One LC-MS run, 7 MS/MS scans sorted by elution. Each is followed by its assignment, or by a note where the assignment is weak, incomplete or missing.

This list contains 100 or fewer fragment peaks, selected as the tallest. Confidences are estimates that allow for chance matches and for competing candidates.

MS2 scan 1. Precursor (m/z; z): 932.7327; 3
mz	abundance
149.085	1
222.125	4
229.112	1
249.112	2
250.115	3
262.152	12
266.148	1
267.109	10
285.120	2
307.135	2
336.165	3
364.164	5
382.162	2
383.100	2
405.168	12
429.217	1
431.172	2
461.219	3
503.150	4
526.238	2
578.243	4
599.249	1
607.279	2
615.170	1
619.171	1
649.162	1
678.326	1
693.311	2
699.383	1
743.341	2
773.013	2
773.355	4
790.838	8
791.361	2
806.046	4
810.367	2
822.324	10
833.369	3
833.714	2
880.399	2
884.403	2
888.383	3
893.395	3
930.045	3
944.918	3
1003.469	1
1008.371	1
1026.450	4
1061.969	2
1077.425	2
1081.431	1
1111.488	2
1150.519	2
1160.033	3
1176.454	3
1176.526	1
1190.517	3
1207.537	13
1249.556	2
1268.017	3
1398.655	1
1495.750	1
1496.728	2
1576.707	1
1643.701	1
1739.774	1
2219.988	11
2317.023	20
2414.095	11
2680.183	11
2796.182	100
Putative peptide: GGST[+79.9663]PPPAYEEAVQRPAADEDSNDSR
Est. probability: 0.60
Could also be: GGS[+79.9663]TPPPAYEEAVQRPAADEDSNDSR - 0.40
Same sequence; the site is what is uncertain.
Peaks accounted for for the leading candidate: y2 (262.15); int PPA (266.15); b4-H3PO4 (285.12); b4 (383.10); y5 (578.24); b9-H3PO4 (810.37); y7 (822.32); y16^2 (880.40); y17^2 (944.92); b20-H3PO4^2 (1003.47); y9 (1008.37); y18^2 (1026.45); y19^2 (1061.97); y21-NH3^2 (1150.52); y22^2 (1207.54); b24^2 (1268.02); y20 (2219.99); y21 (2317.02); y22 (2414.10); precursor (2796.18)

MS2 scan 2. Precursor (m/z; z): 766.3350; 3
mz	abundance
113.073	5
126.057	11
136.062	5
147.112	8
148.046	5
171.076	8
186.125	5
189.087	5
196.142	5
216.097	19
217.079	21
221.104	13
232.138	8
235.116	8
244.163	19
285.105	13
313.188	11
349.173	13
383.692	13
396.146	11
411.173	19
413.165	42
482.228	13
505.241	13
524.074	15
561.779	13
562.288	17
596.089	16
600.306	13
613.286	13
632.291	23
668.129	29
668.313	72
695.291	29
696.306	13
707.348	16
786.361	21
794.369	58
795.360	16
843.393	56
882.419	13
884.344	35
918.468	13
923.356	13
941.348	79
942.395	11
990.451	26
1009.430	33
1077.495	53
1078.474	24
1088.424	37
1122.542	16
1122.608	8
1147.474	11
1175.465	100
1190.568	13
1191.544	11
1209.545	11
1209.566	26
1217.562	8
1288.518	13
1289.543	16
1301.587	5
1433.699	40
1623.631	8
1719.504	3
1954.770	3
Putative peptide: M[+15.9949]HQPAGGVSQISFGGEESAS[+79.9663]PK
Est. probability: 0.95
Peaks accounted for: y1 (147.11); int SQ (216.10); b2-CH4SO (221.10); y2 (244.16); b2 (285.11); y3-H3PO4 (313.19); b3 (413.17); b11^2 (561.78); y6-H3PO4 (600.31); b7 (695.29); y8-H3PO4 (786.36); b8 (794.37); y9-H3PO4 (843.39); y8 (884.34); y9-H2O (923.36); y9 (941.35); y10-H3PO4 (990.45); y11-H3PO4 (1077.50); y10 (1088.42); b11 (1122.54); y11 (1175.47); y12-H3PO4 (1190.57); b12-H2O (1191.54); b12 (1209.57)

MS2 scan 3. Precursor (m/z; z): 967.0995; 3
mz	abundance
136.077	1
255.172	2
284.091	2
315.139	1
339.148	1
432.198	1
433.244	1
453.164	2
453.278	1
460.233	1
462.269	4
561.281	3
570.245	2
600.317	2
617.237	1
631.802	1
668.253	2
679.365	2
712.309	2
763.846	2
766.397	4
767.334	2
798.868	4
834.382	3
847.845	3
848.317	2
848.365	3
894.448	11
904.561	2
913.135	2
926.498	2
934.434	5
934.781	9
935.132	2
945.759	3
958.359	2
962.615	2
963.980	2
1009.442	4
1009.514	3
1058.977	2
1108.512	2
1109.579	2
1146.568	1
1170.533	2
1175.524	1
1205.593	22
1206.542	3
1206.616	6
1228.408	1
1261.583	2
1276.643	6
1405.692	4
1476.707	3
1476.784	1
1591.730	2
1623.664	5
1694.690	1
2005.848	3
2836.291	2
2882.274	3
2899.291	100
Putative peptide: RLNS[+79.9663]FSPAAM[+15.9949]HDAEAPVDGASGGVYQR
Est. probability: 0.55
Could also be: RLNSFS[+79.9663]PAAM[+15.9949]HDAEAPVDGASGGVYQR - 0.35
Same sequence; the site is what is uncertain.
Peaks accounted for for the leading candidate: imm Y (136.08); b5-H3PO4 (600.32); y6 (679.37); b12^2 (712.31); y7 (766.40); b6-H2O (767.33); b15-H3PO4^2 (798.87); b15^2 (847.85); y9 (894.45); b9-H3PO4 (926.50); precursor-H3PO4^3 (934.43); y20^2 (1009.44); y12 (1205.59); y13 (1276.64); y14 (1405.69); y15 (1476.71); y16 (1591.73); b14 (1623.66); b15 (1694.69); b18 (2005.85); precursor (2899.29)

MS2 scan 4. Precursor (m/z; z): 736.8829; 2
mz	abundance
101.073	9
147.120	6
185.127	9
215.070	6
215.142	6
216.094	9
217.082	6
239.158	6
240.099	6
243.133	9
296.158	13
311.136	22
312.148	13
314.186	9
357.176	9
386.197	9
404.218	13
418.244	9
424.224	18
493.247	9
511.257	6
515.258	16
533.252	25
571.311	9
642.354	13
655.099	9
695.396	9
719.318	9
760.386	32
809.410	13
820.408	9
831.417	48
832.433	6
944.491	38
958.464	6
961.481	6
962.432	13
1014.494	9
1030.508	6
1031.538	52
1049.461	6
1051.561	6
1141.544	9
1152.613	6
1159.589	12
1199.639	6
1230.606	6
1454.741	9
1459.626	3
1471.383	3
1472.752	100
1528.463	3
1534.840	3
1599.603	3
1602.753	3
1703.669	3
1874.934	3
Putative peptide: ELAQSLANLEEQK
Est. probability: 0.99
Peaks accounted for: int LA (185.13); a2 (215.14); b2 (243.13); b3-H2O (296.16); int NLE (357.18); y3-H2O (386.20); y3 (404.22); b4-H2O (424.22); b5-H2O (511.26); y4 (533.25); b6 (642.35); y6 (760.39); b8-H2O (809.41); y7 (831.42); y8 (944.49); y9-NH3 (1014.49); y9 (1031.54); b10-H2O (1051.56); y10 (1159.59); precursor (1472.75)

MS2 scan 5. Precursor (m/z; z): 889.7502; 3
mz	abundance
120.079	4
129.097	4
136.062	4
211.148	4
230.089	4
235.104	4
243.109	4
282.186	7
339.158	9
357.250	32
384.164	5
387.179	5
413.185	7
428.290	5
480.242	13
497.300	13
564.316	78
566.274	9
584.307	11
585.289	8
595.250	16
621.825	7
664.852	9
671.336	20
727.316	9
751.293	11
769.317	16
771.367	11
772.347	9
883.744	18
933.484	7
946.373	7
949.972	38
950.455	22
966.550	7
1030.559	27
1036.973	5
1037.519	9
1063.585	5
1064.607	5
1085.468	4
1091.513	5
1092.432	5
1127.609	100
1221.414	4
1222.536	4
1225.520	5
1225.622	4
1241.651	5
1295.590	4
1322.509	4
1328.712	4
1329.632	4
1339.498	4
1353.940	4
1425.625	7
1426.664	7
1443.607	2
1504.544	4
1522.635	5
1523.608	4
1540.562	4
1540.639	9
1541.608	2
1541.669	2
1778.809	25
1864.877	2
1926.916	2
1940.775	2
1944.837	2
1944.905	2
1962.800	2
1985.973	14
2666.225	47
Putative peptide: S[+79.9663]LSNLSSPSGSGANSNPPAM[+15.9949]SSLAPIK
Est. probability: 0.65
Could also be: SLS[+79.9663]NLSSPSGSGANSNPPAM[+15.9949]SSLAPIK - 0.25
Same sequence; the site is what is uncertain.
Peaks accounted for for the leading candidate: int GAN (243.11); int LAP (282.19); y3 (357.25); int PPAM[+15.9949] (413.19); y4 (428.29); y11^2 (564.32); b6-H3PO4 (584.31); b5 (595.25); y13^2 (664.85); b7-H3PO4 (671.34); b7-H2O (751.29); b7 (769.32); precursor-H2O^3 (883.74); y20^2 (949.97); y10 (1030.56); y11 (1127.61); b13 (1225.52); y12 (1241.65); b14-NH3 (1322.51); y13 (1328.71); b16-H2O (1522.64); b16-NH3 (1523.61); b16 (1540.64); y21 (1985.97)

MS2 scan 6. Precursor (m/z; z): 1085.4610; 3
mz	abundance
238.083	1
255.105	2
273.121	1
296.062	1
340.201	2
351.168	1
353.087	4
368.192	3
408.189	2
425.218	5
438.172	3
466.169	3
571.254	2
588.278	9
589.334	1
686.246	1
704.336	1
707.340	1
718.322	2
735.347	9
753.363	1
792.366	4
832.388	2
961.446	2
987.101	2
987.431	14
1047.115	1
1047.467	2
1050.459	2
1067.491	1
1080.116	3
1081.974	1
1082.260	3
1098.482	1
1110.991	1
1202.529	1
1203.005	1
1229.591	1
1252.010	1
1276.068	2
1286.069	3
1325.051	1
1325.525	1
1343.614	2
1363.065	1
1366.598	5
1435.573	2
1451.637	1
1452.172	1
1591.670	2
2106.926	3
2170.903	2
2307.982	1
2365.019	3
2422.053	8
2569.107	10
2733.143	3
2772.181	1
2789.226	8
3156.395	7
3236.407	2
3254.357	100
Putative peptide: S[+79.9663]QGLGYFGGSNPFEAATM[+15.9949]GSTHEQDEEALK
Est. probability: 0.90
Peaks accounted for: b3-H3PO4 (255.11); b2 (296.06); b3 (353.09); b4-H3PO4 (368.19); y7-NH3^2 (408.19); b5-H3PO4 (425.22); a4 (438.17); b4 (466.17); b6-H3PO4 (588.28); b6 (686.25); y6 (704.34); b7-H3PO4 (735.35); b8-H3PO4 (792.37); y8 (961.45); y28^3 (987.10); b11-H3PO4 (1050.46); b22-H3PO4^2 (1098.48); y20^2 (1110.99); y23-H2O^2 (1202.53); y23-NH3^2 (1203.01); y24-H2O^2 (1276.07); y12 (1343.61); y25^2 (1366.60); y27^2 (1451.64); y14 (1591.67); y19 (2106.93); y21 (2307.98); y22 (2365.02); y23 (2422.05); y24 (2569.11); y26-NH3 (2772.18); y26 (2789.23); precursor (3254.36)

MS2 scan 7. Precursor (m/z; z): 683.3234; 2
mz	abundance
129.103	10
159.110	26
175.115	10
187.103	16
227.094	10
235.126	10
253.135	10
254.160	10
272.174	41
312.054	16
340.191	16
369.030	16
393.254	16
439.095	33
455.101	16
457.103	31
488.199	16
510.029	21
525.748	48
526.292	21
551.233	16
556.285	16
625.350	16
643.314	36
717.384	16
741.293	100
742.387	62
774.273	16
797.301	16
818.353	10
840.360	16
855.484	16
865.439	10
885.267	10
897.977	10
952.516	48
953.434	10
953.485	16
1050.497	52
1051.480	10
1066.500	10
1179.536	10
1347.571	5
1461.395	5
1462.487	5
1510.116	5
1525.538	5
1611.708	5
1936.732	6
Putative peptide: SVEPLVSGSAS[+79.9663]PR
Est. probability: 0.90
Could also be: SVEPLVSGS[+79.9663]ASPR - 0.10
Same sequence; the site is what is uncertain.
Peaks accounted for for the leading candidate: a2 (159.11); y2-H2O (254.16); y2 (272.17); y10^2 (525.75); b5 (526.29); y6-H3PO4 (556.29); b6 (625.35); y7-H3PO4 (643.31); y7 (741.29); y8-H3PO4 (742.39); y8 (840.36); y9-H3PO4 (855.48); y10-H3PO4 (952.52); y9 (953.43); y10 (1050.50); y11 (1179.54)

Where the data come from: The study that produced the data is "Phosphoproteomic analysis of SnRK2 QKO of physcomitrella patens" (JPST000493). For digestion, trypsin was used. Data were collected on TripleTOF 5600.